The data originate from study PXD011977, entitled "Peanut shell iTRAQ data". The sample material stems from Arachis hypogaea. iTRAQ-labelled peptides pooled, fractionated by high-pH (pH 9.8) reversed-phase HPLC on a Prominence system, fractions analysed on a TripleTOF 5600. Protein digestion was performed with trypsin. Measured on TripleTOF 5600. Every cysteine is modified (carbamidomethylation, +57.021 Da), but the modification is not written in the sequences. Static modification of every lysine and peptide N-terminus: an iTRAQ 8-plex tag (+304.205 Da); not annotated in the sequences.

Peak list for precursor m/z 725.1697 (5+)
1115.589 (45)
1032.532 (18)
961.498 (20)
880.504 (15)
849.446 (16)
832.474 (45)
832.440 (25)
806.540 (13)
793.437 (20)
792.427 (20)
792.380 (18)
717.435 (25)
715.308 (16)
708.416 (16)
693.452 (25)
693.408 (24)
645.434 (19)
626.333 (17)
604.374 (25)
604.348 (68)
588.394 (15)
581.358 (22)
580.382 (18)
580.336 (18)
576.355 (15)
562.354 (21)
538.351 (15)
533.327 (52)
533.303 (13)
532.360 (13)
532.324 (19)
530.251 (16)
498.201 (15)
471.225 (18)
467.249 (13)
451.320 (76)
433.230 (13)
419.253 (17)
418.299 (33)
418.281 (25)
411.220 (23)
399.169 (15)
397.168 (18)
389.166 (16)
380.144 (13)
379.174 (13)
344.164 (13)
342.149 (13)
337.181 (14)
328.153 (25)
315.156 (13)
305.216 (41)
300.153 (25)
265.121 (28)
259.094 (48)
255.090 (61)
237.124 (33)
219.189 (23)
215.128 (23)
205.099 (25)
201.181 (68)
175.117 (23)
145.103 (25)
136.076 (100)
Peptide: IDAIDEATYTYDYTISGGTGFQEILEK
Certainty: 90%
Modifications: only the fixed ones
Observed mass: 3620.812 Da
Order not shown by the fragments: A3-I4, T8-F21, Q22-E23, L25-E26
Matched peaks: 136.076 imm(Y), 305.216 tag ion, 380.144 internal TYD, 418.299 b1, 451.320 y1, 532.324 y6^2+, 533.327 b2, 562.354 y2-H2O, 576.355 a3, 693.452 y3, 717.435 b4, 806.540 y4, 832.474 b5, 961.498 b6, 1032.532 b7, 1115.589 b8-H2O